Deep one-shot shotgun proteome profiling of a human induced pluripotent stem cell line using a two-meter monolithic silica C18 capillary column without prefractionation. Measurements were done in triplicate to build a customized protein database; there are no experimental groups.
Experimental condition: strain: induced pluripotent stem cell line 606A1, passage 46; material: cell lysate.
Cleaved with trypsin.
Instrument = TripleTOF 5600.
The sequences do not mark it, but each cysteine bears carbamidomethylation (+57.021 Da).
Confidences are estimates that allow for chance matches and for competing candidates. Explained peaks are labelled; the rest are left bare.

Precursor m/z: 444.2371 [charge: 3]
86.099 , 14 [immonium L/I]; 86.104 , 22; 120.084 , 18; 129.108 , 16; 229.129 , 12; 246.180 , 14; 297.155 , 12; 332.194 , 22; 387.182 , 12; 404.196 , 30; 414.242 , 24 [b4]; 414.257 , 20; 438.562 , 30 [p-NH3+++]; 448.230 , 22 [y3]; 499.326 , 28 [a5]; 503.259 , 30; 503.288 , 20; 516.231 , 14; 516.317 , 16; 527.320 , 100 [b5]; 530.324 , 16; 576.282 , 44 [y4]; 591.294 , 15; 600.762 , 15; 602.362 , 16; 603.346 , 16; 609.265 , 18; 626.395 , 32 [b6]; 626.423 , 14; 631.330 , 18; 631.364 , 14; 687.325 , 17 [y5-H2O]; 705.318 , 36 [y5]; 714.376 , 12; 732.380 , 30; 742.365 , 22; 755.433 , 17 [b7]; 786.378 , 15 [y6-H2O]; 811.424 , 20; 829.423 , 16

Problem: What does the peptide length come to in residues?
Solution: The peptide is 11 residues long.

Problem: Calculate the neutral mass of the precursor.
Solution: 1329.689 Da [(m/z − 1.00728) × 3].

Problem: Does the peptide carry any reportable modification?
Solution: No, none to report.

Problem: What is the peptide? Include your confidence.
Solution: RVSAIVEQSWR
ID confidence: 99%

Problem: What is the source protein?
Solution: Ubiquitin-conjugating enzyme E2 A (UBE2A, P49459), residues 140 to 150.

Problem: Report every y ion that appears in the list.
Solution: y3, y4 and y5.

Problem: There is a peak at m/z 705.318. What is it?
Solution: For m/z 705.318, the assignment is y5: the last 5 residues (EQSWR), charge 1+.